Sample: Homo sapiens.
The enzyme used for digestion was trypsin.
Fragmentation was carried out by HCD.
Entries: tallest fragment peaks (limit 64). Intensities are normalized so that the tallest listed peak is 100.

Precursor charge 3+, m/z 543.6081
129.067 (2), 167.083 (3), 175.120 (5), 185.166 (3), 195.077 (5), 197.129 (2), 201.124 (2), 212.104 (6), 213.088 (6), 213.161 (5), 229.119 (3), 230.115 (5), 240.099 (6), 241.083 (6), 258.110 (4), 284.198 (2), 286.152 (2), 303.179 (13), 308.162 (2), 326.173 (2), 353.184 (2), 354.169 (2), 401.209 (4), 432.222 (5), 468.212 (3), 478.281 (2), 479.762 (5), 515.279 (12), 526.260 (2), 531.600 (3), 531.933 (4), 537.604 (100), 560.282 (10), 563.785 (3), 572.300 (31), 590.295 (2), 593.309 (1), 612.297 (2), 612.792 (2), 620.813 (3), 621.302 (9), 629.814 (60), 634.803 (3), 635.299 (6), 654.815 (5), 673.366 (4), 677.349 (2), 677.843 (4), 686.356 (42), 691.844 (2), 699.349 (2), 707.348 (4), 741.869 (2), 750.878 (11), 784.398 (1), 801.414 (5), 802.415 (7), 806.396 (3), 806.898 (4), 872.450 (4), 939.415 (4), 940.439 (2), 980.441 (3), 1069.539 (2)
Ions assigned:
175.120	y1
201.124	ID-CO internal
229.119	ID internal
230.115	a2
240.099	b2-H2O
241.083	b2-NH3
258.110	b2
286.152	y2-NH3
303.179	y2
353.184	b3-H2O
354.169	b3-NH3
432.222	y3
468.212	b4-H2O
479.762	y7²⁺
515.279	y8²⁺
526.260	b9-H2O²⁺
537.604	p-H2O³⁺
560.282	y4
563.785	y9-NH3²⁺
572.300	y9²⁺
590.295	b10-H2O²⁺
620.813	y10-H2O²⁺
621.302	y10-NH3²⁺
629.814	y10²⁺
654.815	b11-H2O²⁺
673.366	y5
677.349	y11-H2O²⁺
677.843	y11-NH3²⁺
686.356	y11²⁺
741.869	y12-H2O²⁺
750.878	y12²⁺
784.398	y6-H2O
802.415	y6
939.415	b8-NH3
1069.539	b9
Sequence: QEIDNARELQEQR
Estimated confidence: almost certain
PTMs: none
Calculated mass: 1627.7914 Da
Mass error: +6.8 ppm
Matched intensity: 81%